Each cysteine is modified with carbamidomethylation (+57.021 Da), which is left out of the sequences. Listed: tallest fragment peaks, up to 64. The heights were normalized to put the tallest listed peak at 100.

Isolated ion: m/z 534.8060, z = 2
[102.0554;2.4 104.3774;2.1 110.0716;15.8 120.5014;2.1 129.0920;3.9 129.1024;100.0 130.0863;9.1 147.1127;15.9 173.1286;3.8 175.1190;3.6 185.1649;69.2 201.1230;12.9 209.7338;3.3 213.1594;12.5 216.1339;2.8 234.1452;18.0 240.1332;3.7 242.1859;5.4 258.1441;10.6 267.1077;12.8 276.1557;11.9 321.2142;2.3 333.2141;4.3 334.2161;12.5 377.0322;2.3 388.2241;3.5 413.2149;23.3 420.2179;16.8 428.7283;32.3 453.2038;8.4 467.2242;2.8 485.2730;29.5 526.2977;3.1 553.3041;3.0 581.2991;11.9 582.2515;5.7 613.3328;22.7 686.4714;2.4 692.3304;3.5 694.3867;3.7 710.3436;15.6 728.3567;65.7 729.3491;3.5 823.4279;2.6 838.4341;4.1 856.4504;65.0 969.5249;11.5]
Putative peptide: VLKDSLHEK [near certain, 99%]
Modifications: none
Theoretical neutral mass: 1067.5975 Da
Matched intensity: 85%
Bond coverage: 8 of 8
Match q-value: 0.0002
Source protein: Ras GTPase-activating-like protein IQGAP1 (IQGAP1, P46940)
Neutral mass: 1067.597 Da
Stretches of unproven order: none
Ions assigned:
102.06  imm(E)
110.07  imm(H)
129.10  y1-H2O
130.09  y1-NH3
147.11  y1
173.13  internal-SL-CO
185.16  a2
201.12  internal-SL
213.16  b2
242.19  internal-LK
258.14  y2-H2O
267.11  internal-HE
276.16  y2
388.22  b7-H2O++
413.21  y3
420.22  y7-NH3++
428.73  y7++
467.22  internal-SLHE
485.27  y8++
526.30  y4
613.33  y5
710.34  y6-H2O
728.36  y6
838.43  y7-H2O
856.45  y7
969.52  y8

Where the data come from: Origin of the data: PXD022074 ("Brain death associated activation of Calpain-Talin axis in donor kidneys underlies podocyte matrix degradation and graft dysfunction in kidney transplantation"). Taxonomy: Homo sapiens. Experimental condition: run type: fraction series; material: kidney cortex biopsy, pooled; fraction: gel slice 05. The sample was digested using trypsin. Analysis was carried out on Q Exactive HF.